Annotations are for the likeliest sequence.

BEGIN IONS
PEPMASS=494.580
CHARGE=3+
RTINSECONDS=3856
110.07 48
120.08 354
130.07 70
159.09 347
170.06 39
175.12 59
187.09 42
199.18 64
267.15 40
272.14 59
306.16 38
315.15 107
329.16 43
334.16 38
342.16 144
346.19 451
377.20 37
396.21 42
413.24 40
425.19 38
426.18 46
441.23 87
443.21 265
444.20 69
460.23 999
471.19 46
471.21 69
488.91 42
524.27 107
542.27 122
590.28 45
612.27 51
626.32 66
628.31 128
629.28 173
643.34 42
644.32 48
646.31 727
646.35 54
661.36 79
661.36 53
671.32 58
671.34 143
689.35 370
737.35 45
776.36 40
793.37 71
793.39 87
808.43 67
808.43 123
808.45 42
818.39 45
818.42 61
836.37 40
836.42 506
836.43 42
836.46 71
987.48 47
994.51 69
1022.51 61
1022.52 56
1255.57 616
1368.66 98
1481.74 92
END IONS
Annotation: y1 = 175.12, y3 = 346.19, y4 = 460.23, y5 = 646.31, y6 = 793.39, b3 = 342.16, b4 = 441.23, b5 = 542.27, b6 = 689.35, b7 = 836.42, b8 = 1022.51, y2-NH3 = 272.14, y3-NH3 = 329.16, y4-NH3 = 443.21, y5-NH3 = 629.28, y5-NH3^2 = 315.15, y6-NH3 = 776.36, b2-H2O = 187.09, b5-H2O = 524.27, b6-H2O = 671.34, a4 = 413.24, a6 = 661.36, a7 = 808.43, precursor-NH3^3 = 488.91, internal FW-CO = 306.16, internal FW = 334.16, immonium H = 110.07, immonium F = 120.08, immonium W = 159.09
Putative peptide: FGHVTFFWNGNR [99%]
Modifications: none
Explained intensity: 68%
Bond coverage: 8 of 11
Precursor neutral mass: 1480.718 Da

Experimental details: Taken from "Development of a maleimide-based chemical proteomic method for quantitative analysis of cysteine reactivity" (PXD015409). The specimen is from Chlamydomonas reinhardtii. Sample details: strain: CC-2895 6145c mt-; genotype: wild type; material: cells; medium: Tris-acetate-phosphate (TAP); time: mid-log phase; treatment: N-propargylmaleimide labelling. The protein sample was treated with trypsin for digestion. Instrument | TripleTOF 5600.